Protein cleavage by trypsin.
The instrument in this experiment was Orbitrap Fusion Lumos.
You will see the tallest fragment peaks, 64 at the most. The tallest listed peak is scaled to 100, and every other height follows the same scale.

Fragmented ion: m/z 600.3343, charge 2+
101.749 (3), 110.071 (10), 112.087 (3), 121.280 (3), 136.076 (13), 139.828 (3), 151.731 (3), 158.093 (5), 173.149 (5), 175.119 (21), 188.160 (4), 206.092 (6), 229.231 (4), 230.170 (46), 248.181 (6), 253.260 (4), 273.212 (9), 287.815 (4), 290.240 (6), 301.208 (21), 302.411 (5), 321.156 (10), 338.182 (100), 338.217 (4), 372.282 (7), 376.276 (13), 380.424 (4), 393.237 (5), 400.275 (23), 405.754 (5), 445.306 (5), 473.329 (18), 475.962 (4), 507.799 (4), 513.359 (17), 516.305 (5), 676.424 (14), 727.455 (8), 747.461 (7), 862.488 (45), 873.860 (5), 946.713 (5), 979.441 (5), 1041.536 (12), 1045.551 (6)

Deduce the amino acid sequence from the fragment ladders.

Neutral mass 1198.654 Da (precursor m/z 600.3343, 2+).

b fragments, read from the N-terminus, starting with one proton (1.007):
b1 301.208: +300.201 = A with the terminal +229.16
b2 400.275: +99.067 = V
b3 513.359: +113.084 = L/I
b4 676.424: +163.065 = Y
b5 747.461: +71.037 = A
b6 862.488: +115.027 = D
Delta mass, final b ion to full peptide (MH+ minus water): 319.16 = possibly R + Y

Putting the steps together: [TMT6plex]-AVLYAD[319.16 Da]. This is not a full sequence. Read L as L or I.

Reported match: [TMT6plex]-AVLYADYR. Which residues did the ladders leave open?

- YR: calculated 319.164, observed 319.16
Total: 1198.655 Da calculated, 1198.654 Da from the precursor.

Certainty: 99%
Explained peaks:
338.182,y2
230.170,tag ion
862.488,b6
400.275,b2
301.208,b1
175.119,y1
513.359,b3
676.424,b4
136.076,imm(Y)
321.156,y2-NH3
273.212,a1
372.282,a2
747.461,b5
158.093,y1-NH3
112.087,imm(R-NH3)